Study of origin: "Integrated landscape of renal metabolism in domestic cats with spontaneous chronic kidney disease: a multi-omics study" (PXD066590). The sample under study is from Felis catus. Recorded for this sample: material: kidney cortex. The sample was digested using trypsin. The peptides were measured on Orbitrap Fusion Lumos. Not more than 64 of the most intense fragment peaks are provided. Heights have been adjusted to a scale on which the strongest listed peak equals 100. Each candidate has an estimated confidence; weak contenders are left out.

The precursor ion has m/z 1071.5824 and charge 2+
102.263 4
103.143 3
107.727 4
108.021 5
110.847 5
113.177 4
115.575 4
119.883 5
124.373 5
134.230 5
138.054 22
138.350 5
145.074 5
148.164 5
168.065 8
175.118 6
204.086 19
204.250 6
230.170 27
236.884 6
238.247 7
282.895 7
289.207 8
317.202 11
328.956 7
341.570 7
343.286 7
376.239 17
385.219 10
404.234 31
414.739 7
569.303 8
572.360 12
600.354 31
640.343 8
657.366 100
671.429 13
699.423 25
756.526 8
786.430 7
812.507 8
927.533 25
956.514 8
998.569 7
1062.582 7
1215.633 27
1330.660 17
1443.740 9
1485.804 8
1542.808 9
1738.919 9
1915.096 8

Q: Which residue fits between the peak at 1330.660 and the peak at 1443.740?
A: The gap comes to 113.080. The residue that fits is leucine or isoleucine (L/I), residue mass 113.084.

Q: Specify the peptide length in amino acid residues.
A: 19 amino acid residues.

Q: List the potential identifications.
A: (+229.16)-SSPVVIDASTAIDAPSNLR
Certainty: 0.99

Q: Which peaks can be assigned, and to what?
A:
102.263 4 n/a
103.143 3 n/a
107.727 4 n/a
108.021 5 n/a
110.847 5 n/a
113.177 4 n/a
115.575 4 n/a
119.883 5 n/a
124.373 5 n/a
134.230 5 n/a
138.054 22 n/a
138.350 5 n/a
145.074 5 n/a
148.164 5 n/a
168.065 8 n/a
175.118 6 y(1)
204.086 19 n/a
204.250 6 n/a
230.170 27 intact tag
236.884 6 n/a
238.247 7 n/a
282.895 7 n/a
289.207 8 a(1)
317.202 11 b(1)
328.956 7 n/a
341.570 7 n/a
343.286 7 n/a
376.239 17 a(2)
385.219 10 y(3)-NH3
404.234 31 b(2)
414.739 7 n/a
569.303 8 y(5)-NH3
572.360 12 a(4)
600.354 31 b(4)
640.343 8 y(6)-NH3
657.366 100 y(6)
671.429 13 a(5)
699.423 25 b(5)
756.526 8 n/a
786.430 7 n/a
812.507 8 b(6)
927.533 25 b(7)
956.514 8 y(9)
998.569 7 b(8)
1062.582 7 prec-H2O(2+)
1215.633 27 y(12)
1330.660 17 y(13)
1443.740 9 y(14)
1485.804 8 b(13)
1542.808 9 y(15)
1738.919 9 y(17)
1915.096 8 n/a

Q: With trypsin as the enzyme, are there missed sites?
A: Zero missed sites.

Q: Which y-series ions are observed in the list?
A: y1, y6, y9, y12, y13, y14, y15 and y17.